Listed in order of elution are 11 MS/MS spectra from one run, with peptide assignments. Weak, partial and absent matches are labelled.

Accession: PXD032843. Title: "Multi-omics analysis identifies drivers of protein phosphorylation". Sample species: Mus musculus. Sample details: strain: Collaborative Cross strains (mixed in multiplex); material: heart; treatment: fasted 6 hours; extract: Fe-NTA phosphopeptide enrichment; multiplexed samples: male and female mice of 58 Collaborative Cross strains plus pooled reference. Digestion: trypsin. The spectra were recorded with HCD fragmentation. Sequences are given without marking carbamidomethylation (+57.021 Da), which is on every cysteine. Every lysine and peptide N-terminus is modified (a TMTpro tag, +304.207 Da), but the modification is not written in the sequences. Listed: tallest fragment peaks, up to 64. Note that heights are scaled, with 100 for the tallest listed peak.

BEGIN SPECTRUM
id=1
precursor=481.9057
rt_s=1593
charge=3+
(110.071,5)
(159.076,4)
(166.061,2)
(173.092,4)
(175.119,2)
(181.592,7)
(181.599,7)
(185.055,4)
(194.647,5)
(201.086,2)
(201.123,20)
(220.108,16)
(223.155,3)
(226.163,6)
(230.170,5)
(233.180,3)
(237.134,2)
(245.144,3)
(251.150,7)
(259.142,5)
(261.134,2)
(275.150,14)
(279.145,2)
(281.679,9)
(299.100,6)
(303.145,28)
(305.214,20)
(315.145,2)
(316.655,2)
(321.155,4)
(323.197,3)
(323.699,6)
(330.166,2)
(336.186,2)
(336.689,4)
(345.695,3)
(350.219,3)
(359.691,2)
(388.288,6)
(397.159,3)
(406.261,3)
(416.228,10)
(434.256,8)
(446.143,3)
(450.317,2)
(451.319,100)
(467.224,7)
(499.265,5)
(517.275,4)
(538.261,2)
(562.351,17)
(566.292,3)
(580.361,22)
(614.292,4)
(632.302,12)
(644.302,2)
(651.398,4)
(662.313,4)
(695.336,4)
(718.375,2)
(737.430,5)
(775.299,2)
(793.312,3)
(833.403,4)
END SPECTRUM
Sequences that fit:
1. SS(ph)SM(ox)AEK - low
2. S(ph)SSM(ox)AEK - very low
3. SSS(ph)M(ox)AEK - very low
Same sequence; the site is what is uncertain.
From protein: Bromodomain PHD finger transcription factor (Bptf, A2A654)
Species: Mus musculus
Observed mass: 1442.695 Da
Matched peaks (best match):
226.163: y1^2
281.679: y2-H2O^2
305.214: intact tag
451.319: y1
562.351: y2-H2O
580.361: y2
651.398: y3
695.336: b4-H3PO4
775.299: b4-H2O
793.312: b4

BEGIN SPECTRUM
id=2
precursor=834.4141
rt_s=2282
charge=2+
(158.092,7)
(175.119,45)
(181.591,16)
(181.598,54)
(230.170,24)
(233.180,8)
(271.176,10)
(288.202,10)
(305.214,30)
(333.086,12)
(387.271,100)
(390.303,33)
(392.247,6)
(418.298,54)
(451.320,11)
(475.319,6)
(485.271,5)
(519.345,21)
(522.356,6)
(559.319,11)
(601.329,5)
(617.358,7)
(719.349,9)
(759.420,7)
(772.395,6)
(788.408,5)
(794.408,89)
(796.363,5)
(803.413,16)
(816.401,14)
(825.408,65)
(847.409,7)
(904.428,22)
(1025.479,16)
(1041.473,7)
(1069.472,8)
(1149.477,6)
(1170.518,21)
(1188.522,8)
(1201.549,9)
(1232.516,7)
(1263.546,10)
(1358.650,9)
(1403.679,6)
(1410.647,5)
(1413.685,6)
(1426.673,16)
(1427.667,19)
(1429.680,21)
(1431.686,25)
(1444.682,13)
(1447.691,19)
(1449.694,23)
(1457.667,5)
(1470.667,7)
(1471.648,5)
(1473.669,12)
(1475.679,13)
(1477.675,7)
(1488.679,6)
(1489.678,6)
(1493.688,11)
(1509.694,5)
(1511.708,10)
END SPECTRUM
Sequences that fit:
1. ITY(ph)GQCGDVLR picked at isotope +2 - high
Chemical formula: C62[13C]7H114N17[15N]2O24PS
Explained intensity: 37%
Observed mass: 1666.814 Da (M+2 peak)
Residues the ladder does not order: G7-D8
Matched peaks:
158.092: y1-NH3
175.119: y1
271.176: y2-NH3
288.202: y2
305.214: intact tag
333.086: int CGD
387.271: y3
390.303: a1
418.298: b1
485.271: y4-NH3
519.345: b2
559.319: y5
719.349: y6
847.409: y7
904.428: y8
1473.669: b10-H2O

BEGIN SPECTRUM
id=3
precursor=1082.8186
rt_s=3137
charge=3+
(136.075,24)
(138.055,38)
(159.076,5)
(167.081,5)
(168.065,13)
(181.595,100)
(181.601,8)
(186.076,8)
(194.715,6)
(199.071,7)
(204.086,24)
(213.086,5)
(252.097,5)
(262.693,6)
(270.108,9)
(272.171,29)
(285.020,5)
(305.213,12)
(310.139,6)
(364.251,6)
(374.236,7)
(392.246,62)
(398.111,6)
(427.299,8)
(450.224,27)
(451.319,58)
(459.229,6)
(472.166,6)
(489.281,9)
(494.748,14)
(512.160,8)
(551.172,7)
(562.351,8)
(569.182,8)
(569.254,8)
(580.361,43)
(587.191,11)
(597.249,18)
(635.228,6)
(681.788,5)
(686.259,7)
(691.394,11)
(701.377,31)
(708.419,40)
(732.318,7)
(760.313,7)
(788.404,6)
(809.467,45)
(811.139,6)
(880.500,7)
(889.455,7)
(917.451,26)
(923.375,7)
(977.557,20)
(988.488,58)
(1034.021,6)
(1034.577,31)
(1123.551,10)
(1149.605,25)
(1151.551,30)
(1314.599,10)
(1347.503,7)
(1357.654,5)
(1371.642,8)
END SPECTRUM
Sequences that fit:
1. SPPDSEAYYGETDS(ph)DVDGPATQEK - low
2. SPPDSEAYYGET(ph)DSDVDGPATQEK - very low
Same sequence; the site is what is uncertain.
From protein: Synaptopodin 2-like protein (Synpo2l, Q8BWB1)
Species: Mus musculus
Observed mass: 3245.434 Da
Matched peaks (best match):
136.075: imm. Y
213.086: int PD
270.108: int DGP
305.213: intact tag
310.139: int PPD
364.251: a1
392.246: b1
451.319: y1
489.281: y6^2
562.351: y2-H2O
580.361: y2
597.249: int PPDSEA
691.394: y3-NH3
701.377: b4
708.419: y3
788.404: b5
809.467: y4
880.500: y5
889.455: a6
917.451: b6
977.557: y6
988.488: b7
1034.577: y7
1123.551: a8
1149.605: y8
1151.551: b8
1371.642: b10

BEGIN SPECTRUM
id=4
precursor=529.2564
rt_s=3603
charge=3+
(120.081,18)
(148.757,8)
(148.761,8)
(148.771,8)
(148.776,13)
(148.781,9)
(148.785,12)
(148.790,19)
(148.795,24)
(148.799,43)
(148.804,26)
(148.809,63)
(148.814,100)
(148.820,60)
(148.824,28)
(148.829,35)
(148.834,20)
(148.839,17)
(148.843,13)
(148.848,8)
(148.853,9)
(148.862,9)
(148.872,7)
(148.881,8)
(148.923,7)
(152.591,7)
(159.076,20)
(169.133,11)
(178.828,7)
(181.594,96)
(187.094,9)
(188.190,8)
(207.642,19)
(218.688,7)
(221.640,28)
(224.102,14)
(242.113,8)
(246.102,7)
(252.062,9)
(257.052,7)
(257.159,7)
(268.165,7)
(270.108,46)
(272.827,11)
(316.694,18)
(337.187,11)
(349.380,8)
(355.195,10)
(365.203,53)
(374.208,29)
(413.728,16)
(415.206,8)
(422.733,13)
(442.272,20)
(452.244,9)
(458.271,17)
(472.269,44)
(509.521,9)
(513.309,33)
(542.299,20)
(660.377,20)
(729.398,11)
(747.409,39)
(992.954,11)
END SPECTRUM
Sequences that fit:
1. HAFSPVASVES(ph)A - low
2. HAFSPVAS(ph)VESA - low
Same sequence; the site is what is uncertain.
From protein: Alpha-2-HS-glycoprotein (Ahsg, P29699)
Species: Mus musculus
Observed mass: 1584.747 Da
Matched peaks (best match):
120.081: imm. F
159.076: y2-H3PO4
221.640: b1^2
257.052: y2
257.159: b2^2
268.165: int PVA
355.195: int SPVA
365.203: b4-H2O^2
374.208: b4^2
413.728: b5-H2O^2
422.733: b5^2
442.272: b1
472.269: b6^2
513.309: b2
542.299: b8-H2O^2
660.377: b3
729.398: b4-H2O
747.409: b4

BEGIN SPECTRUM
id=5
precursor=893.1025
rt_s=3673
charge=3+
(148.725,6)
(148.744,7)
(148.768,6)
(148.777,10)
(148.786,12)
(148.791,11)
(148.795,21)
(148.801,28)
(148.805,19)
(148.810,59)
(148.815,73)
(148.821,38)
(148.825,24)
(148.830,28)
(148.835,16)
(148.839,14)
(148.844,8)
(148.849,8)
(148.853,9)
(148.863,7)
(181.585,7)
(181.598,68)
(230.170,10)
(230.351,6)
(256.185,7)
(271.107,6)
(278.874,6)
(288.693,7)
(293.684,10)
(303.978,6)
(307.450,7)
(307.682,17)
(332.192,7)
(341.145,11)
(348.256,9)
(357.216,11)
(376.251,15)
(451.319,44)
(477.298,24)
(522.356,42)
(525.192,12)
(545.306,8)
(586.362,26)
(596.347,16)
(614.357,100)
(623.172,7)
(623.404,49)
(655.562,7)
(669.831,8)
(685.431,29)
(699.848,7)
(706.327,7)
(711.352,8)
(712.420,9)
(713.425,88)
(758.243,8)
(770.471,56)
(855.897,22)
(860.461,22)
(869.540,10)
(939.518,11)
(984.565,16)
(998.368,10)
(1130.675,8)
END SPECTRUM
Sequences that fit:
1. ATHVPENS(ph)DTEQDVFTAK - moderate
2. ATHVPENSDT(ph)EQDVFTAK - very low
Same sequence; the site is what is uncertain.
Observed mass: 2676.286 Da
Matched peaks (best match):
307.682: b3^2
341.145: int PEN
348.256: a1
357.216: b4^2
376.251: b1
451.319: y1
477.298: b2
522.356: y2
586.362: a3
596.347: b3-H2O
614.357: b3
623.172: int PENS(ph)D
623.404: y3
669.831: b10-H3PO4^2
685.431: a4
713.425: b4
770.471: y4
855.897: b13-H3PO4^2
869.540: y5
939.518: b6
984.565: y6

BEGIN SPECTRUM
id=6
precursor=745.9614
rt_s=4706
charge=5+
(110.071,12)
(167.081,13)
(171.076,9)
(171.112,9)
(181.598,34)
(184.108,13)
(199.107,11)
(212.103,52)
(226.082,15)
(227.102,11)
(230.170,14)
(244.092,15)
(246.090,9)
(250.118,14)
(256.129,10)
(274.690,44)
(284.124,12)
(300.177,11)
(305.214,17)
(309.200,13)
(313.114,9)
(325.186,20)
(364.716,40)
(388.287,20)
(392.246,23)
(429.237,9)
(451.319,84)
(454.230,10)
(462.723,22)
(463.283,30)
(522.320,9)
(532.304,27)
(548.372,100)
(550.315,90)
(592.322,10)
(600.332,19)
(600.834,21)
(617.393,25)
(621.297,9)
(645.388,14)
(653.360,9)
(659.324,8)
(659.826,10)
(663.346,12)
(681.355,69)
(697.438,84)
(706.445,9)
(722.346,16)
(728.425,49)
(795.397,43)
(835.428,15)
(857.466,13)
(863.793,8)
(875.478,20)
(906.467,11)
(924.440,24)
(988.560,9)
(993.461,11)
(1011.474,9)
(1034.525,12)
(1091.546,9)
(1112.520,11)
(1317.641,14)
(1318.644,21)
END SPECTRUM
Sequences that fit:
1. SASMNESTPTGITDHIAQGPEPNLEES(ph)PK - very high
Chemical formula: C142[13C]14H252N37[15N]4O59PS
Explained intensity: 64%
From protein: OCIA domain-containing protein 1 (Ociad1, Q9CRD0)
Species: Mus musculus
Observed mass: 3724.771 Da
Residues the ladder does not order: P9-S27
Matched peaks:
110.071: imm. H
171.112: int GI
184.108: int PN-CO
199.107: int TP
212.103: int PN
226.082: int NE-H2O
227.102: int PE
244.092: int NE
246.090: int MN
256.129: int PTG
274.690: y2^2
284.124: int GPE
305.214: intact tag
309.200: y3-H3PO4^2
325.186: int PNL
392.246: b1
451.319: y1
454.230: int EPNL
463.283: b2
522.320: a3
532.304: b3-H2O
548.372: y2
550.315: b3
600.332: y8-H3PO4^2
600.834: y8-H3PO4^2 iso1
617.393: y3-H3PO4
653.360: a4
663.346: b4-H2O
681.355: b4
795.397: b5
875.478: y5-H3PO4
924.440: b6
988.560: y6-H3PO4
993.461: b7-H2O
1011.474: b7
1112.520: b8

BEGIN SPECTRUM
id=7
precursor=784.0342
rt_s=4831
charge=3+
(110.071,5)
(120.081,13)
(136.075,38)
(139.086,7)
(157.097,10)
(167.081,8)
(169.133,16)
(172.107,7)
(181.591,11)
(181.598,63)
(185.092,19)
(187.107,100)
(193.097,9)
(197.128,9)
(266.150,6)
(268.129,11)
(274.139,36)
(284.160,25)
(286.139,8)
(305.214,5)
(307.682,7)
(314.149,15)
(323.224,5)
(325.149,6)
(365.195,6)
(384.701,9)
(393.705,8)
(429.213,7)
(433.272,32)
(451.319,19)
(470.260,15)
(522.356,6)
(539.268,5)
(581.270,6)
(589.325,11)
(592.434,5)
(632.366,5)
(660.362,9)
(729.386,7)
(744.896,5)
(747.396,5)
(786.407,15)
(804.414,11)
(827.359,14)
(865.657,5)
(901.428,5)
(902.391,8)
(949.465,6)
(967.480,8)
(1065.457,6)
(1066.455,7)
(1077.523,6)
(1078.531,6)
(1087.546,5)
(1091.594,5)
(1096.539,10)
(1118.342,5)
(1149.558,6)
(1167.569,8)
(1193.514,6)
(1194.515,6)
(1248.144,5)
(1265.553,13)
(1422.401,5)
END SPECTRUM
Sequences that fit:
1. QSS(ph)ASGYQAPSTPSFPVSPA - low
2. QS(ph)SASGYQAPSTPSFPVSPA - very low
3. QSSAS(ph)GYQAPSTPSFPVSPA - very low
Same sequence; the site is what is uncertain.
From protein: Tensin-1 (Tns1, E9Q0S6)
Species: Mus musculus
Observed mass: 2349.081 Da
Matched peaks (best match):
120.081: imm. F
136.075: imm. Y
157.097: int PS-CO
167.081: int PS-H2O
169.133: int PV-CO
185.092: int PS
187.107: y2
197.128: int PV
266.150: int PVS-H2O
268.129: int PST-H2O
274.139: y3
284.160: int PVS
286.139: int PST
305.214: intact tag
429.213: int PSFP
433.272: b1
470.260: y5
589.325: b3-H3PO4
660.362: b4-H3PO4
747.396: b5-H3PO4
804.414: b6-H3PO4
827.359: b5-H2O
902.391: b6
967.480: b7-H3PO4
1065.457: b7
1066.455: b7 iso1
1193.514: b8
1194.515: b8 iso1

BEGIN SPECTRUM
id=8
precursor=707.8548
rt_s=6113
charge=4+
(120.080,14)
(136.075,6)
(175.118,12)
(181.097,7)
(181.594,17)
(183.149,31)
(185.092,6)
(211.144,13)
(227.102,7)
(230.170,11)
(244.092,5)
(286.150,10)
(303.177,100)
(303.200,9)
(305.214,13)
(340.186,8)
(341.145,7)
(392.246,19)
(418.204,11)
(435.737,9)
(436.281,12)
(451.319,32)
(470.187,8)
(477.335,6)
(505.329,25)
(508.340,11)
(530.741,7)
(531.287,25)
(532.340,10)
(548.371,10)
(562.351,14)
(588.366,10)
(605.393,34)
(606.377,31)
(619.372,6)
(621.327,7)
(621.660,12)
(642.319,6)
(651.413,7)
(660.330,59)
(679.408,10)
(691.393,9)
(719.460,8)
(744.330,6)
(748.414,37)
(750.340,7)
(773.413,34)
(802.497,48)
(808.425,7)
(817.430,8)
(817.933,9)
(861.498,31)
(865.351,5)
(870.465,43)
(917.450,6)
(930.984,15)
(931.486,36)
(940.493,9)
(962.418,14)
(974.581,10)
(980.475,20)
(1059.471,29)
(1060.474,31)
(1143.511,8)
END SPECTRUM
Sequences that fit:
1. SITIT(ph)PPDRYDSLDPLELDQR - high
2. SITITPPDRYDS(ph)LDPLELDQR - very low
Same sequence; the site is what is uncertain.
Chemical formula: C114[13C]7H196N29[15N]2O44P
Explained intensity: 51%
From protein: RAC-beta serine/threonine-protein kinase (Akt2, Q60823)
Species: Mus musculus
Observed mass: 2827.390 Da
Residues the ladder does not order: T5-D14
Matched peaks (best match):
136.075: imm. Y
175.118: y1
183.149: int PL-CO
211.144: int PL
244.092: int DQ
286.150: y2-NH3
303.177: y2
305.214: intact tag
340.186: int PLE
392.246: b1
418.204: y3
435.737: y7^2
477.335: a2
505.329: b2
531.287: y4
588.366: b3-H2O
606.377: b3
642.319: y5-H2O
660.330: y5
719.460: b4
744.330: int PPDRYD
773.413: y6
802.497: b5-H3PO4
870.465: y7
930.984: b14-H3PO4^2

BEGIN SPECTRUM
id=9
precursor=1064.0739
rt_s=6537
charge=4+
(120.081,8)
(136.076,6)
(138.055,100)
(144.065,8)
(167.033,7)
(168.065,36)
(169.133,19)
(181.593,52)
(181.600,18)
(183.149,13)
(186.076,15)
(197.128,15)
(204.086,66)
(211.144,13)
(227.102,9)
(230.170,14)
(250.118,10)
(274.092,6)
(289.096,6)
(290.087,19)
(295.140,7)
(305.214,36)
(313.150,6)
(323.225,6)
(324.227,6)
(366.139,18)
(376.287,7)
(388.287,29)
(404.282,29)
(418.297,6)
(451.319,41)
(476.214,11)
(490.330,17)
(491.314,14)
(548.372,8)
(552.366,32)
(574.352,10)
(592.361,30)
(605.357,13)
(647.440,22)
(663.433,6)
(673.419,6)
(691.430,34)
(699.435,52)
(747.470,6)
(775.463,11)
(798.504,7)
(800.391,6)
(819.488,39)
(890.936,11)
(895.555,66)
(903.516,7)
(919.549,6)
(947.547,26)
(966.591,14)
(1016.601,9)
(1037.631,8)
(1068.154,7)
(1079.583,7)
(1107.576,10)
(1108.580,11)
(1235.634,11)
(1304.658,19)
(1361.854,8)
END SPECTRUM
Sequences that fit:
1. VSTVQQCQS(ph)PTNYLQGLN(deam)GKPIIAAPVFTK - high
Chemical formula: C169[13C]21H310N41[15N]6O57PS
Explained intensity: 57%
From protein: Myopalladin (Mypn, Q5DTJ9)
Species: Mus musculus
Observed mass: 4252.266 Da
Residues the ladder does not order: S9-Q15, G16-I23
Matched peaks:
120.081: imm. F
136.076: imm. Y
169.133: int PV-CO
183.149: int PI-CO
197.128: int PV
211.144: int PI
289.096: int QC
295.140: int PTN-H2O
305.214: intact tag
313.150: int PTN
324.227: int PII
376.287: a1
404.282: b1
451.319: y1
476.214: int PTNY
490.330: int GK
491.314: b2
552.366: y2
574.352: b3-H2O
592.361: b3
605.357: int N(deam)GK
663.433: a4
673.419: b4-H2O
691.430: b4
699.435: y3
798.504: y4
819.488: b5
895.555: y5
919.549: a6
947.547: b6
966.591: y6
1037.631: y7
1068.154: y15^2
1079.583: a7
1107.576: b7
1108.580: b7 iso1
1235.634: b8
1304.658: b9-H3PO4

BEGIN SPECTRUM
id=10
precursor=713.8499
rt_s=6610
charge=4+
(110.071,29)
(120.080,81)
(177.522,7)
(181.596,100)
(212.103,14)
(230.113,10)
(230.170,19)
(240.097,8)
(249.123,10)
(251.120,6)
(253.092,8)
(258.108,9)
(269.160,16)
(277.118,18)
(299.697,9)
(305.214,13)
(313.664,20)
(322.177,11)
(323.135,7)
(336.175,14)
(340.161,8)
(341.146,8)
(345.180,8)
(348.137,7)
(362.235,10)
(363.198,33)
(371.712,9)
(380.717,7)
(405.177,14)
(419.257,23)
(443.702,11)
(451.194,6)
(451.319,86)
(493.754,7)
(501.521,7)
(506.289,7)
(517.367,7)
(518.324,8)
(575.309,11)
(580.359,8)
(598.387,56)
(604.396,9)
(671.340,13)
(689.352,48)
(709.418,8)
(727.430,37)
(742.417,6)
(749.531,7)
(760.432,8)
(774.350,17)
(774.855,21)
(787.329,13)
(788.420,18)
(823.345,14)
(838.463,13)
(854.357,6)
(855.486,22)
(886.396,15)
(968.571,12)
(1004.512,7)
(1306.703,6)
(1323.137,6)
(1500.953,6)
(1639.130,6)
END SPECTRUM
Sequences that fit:
1. GGSS(ph)NVFSMFEQTQIQEFK - high
2. GGS(ph)SNVFSMFEQTQIQEFK - very low
Same sequence; the site is what is uncertain.
Chemical formula: C111[13C]14H193N26[15N]4O41PS
Explained intensity: 53%
Observed mass: 2851.370 Da
Residues the ladder does not order: S4-N5, F7-Q14
Matched peaks (best match):
120.080: imm. F
212.103: int QT-H2O
230.113: int QT
240.097: int EQ-H2O
249.123: int FE-CO
258.108: int EQ
277.118: int FE
299.697: y2^2
305.214: intact tag
362.235: b1
405.177: int FEQ
419.257: b2
451.319: y1
506.289: b3
575.309: b4-H3PO4
598.387: y2
689.352: precursor-H3PO4^4
709.418: y3-H2O
727.430: y3
787.329: b5
788.420: b6-H3PO4
838.463: y4-NH3
855.486: y4
886.396: b6
968.571: y5

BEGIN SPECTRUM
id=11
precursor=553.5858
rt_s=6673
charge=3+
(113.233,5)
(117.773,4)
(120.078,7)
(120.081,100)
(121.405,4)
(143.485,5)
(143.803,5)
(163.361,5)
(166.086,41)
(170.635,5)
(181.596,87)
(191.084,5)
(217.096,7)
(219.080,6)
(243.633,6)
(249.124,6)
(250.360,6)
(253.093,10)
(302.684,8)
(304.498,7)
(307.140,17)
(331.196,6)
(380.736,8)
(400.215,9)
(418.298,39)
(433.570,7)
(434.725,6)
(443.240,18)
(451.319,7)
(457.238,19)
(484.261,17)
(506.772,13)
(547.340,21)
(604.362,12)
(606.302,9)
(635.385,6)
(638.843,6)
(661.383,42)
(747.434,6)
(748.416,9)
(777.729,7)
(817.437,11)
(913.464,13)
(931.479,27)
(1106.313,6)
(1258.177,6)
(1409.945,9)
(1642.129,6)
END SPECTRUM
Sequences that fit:
1. IEGGSS(ph)NVFSMF - moderate
2. IEGGSSNVFS(ph)MF - very low
Same sequence; the site is what is uncertain.
Observed mass: 1657.736 Da
Matched peaks (best match):
120.081: imm. F
166.086: y1
191.084: int SM-CO
219.080: int SM
418.298: b1
547.340: b2
604.362: b3
661.383: b4
748.416: b5
817.437: b6-H3PO4
931.479: b7-H3PO4